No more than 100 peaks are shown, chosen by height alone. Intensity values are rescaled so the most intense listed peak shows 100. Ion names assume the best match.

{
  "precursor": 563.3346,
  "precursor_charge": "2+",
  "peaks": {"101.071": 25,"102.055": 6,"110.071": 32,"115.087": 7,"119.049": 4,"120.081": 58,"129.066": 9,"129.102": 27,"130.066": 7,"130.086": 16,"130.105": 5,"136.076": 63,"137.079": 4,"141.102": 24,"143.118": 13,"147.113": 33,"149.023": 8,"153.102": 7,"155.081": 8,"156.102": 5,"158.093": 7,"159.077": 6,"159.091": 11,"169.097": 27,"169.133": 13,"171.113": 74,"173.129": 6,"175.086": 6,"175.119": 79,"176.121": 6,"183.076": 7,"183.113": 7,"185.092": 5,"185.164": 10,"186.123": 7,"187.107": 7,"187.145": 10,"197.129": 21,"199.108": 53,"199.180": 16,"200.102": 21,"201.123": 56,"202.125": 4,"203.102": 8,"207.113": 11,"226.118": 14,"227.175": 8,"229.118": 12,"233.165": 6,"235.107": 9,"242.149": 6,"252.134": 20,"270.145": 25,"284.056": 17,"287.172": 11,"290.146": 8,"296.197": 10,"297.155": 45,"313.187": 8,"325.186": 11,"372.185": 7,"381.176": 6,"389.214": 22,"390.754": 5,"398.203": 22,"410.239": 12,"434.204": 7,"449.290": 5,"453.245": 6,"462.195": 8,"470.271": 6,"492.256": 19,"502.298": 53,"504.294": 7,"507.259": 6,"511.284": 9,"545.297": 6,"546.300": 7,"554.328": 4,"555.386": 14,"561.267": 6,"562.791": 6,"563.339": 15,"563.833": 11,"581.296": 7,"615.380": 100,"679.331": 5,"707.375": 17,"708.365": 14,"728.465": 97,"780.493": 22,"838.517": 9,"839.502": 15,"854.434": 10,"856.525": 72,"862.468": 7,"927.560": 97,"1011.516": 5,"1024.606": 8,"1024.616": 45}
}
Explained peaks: 175.119 (y1), 290.146 (y2), 389.214 (y3), 502.298 (y4), 615.380 (y5), 728.465 (y6), 856.525 (y7), 927.560 (y8), 1024.616 (y9), 199.108 (b2), 270.145 (b3), 398.203 (b4), 511.284 (b5), 158.093 (y1-NH3), 372.185 (y3-NH3), 838.517 (y7-H2O), 839.502 (y7-NH3), 504.294 (y9-NH3 2+), 252.134 (b3-H2O), 381.176 (b4-NH3), 171.113 (a2), 242.149 (a3), 554.328 (precursor-H2O 2+), 141.102 (internal-PA-CO), 169.097 (internal-PA), 199.180 (internal-LL-CO), 200.102 (internal-AQ), 227.175 (internal-LL), 297.155 (internal-PAQ), 313.187 (internal-AQL), 410.239 (internal-PAQL), 101.071 (Q immonium), 176.121 (y1 M+1)
Proposed peptide: TPAQLLIVDR
Estimated confidence: 99%
Modified residues: none
Chemical formula: C50H88N14O15
Mass error: -0.6 ppm
Bonds covered: 9 of 9
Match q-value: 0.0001
Protein: Syntaxin-binding protein 3 (stxbp3, Q6PD84)
Residues the ladder does not order: none

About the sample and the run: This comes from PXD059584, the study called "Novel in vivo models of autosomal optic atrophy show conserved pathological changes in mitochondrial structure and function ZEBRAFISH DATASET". The analysed material came from Danio rerio. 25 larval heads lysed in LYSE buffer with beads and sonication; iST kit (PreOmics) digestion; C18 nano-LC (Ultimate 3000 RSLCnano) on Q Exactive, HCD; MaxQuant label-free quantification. Conditions of this sample: material: larval heads. Proteolysis: trypsin. Spectrometer: Q Exactive. Fragment m/z values are singly charged equivalents where a charge could be assigned, and as recorded otherwise.